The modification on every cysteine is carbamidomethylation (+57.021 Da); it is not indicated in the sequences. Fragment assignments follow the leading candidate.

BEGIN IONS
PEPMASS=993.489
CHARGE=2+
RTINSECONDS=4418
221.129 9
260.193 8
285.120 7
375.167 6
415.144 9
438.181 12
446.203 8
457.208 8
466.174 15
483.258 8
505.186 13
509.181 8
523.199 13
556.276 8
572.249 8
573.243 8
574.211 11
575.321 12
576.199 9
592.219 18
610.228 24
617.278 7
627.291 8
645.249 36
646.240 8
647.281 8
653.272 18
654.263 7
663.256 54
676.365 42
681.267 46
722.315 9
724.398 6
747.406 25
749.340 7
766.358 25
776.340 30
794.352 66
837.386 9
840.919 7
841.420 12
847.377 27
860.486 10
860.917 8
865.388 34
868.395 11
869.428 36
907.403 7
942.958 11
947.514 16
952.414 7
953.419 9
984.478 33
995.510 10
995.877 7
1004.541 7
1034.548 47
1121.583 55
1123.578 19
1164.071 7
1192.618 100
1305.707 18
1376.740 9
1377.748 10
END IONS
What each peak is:
y11: 1192.62
b8: 794.35
y10: 1121.58
b7-18: 663.26
y9: 1034.55
b7: 681.27
y5: 676.37
y17^2: 869.43
b9: 865.39
precursor-18^2: 984.48
b8-18: 776.34
b9-18: 847.38
y6: 747.41
a8: 766.36
b6: 610.23
b6-18: 592.22
y12: 1305.71
a7: 653.27
y8: 947.51
b4: 466.17
b5: 523.20
b5-18: 505.19
y16^2 iso1: 841.42
a4: 438.18
y4: 575.32
y18^2: 942.96
y7: 860.49
y13 iso1: 1377.75
a9: 837.39
a2: 221.13
y13: 1376.74
y2: 260.19
y17-17^2: 860.92
b10: 952.41
y16^2: 840.92
First choice: TFGCGSAIASSSLATEWIK (firm, 99%)
Formula: C87H136N22O29S
Intensity explained: 76%
Bonds covered: 16 of 18
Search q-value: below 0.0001
Order not fixed by the main ion series: E16-W17, I18-K19

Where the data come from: The material is from Adineta vaga. Recorded for this sample: material: whole animal soluble protein extract. enzyme=trypsin. Instrument used: timsTOF Pro.